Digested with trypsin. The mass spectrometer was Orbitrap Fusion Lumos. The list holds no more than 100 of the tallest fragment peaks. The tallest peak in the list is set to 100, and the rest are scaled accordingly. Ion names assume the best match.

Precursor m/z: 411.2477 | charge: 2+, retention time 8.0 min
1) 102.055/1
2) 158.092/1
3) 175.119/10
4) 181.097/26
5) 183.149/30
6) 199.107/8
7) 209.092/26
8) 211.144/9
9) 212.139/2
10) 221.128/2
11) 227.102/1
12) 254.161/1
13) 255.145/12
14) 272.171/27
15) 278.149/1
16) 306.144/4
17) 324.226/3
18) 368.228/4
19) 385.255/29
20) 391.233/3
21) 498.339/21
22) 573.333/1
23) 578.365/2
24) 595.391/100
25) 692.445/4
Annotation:
ion	m/z
y1	175.119
y2	272.171
y3	385.255
y4	498.339
y5	595.391
y6	692.445
b2	227.102
y1-NH3	158.092
y2-H2O	254.161
y2-NH3	255.145
y3-NH3	368.228
y5-NH3	578.365
b2-H2O	209.092
b3-H2O	306.144
a1	102.055
a2	199.107
internal PI-CO	183.149
internal PI	211.144
internal PIL	324.226
Candidate sequences:
  EPPILPR - 99%
PTMs: none
Chemical formula: C38H64N10O10
Monoisotopic mass: 820.4807 Da
Precursor mass error: +0.2 ppm
Explained intensity: 89%
Backbone bonds with an ion: 6 of 6
Residues whose order the peaks leave open: none